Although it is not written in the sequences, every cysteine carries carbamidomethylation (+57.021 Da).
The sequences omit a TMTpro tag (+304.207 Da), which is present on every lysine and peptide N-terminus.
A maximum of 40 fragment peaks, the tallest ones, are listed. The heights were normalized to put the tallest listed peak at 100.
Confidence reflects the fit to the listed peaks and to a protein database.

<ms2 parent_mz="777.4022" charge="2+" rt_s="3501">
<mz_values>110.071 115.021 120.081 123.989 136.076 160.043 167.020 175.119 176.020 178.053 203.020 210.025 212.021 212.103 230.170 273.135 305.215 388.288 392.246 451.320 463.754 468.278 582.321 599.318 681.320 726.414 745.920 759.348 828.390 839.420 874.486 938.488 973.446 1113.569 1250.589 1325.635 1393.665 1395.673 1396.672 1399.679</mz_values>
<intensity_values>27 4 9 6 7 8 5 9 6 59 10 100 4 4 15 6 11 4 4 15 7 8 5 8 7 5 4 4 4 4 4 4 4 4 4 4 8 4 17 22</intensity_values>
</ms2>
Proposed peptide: SCEFGSMK
P(correct): 50%
Next best: none in contention
Identified fragments: 451.320 (y1) | 726.414 (y4) | 392.246 (b1) | 681.320 (b3) | 828.390 (b4) | 120.081 (imm. F) | 305.215 (tag ion)

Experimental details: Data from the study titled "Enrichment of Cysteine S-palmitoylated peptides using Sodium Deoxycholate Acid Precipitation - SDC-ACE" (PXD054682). The study's record names Acyrthosiphon pisum and Mus musculus. Experimental condition: material: tissue membrane protein fraction (pooled TMT mix of six tissues); tmt channels: kidney, heart, brain, liver, brown adipose tissue, white adipose tissue (2 replicates each), tissue mixture; extract: SDC-ACE enriched de-palmitoylated peptides; method: TMTpro labelling, high pH RP fractionation, Orbitrap Exploris 480, HCD; fraction: high pH fraction 05. The peptides come from proteins digested with trypsin. MS2 fragmentation method: HCD.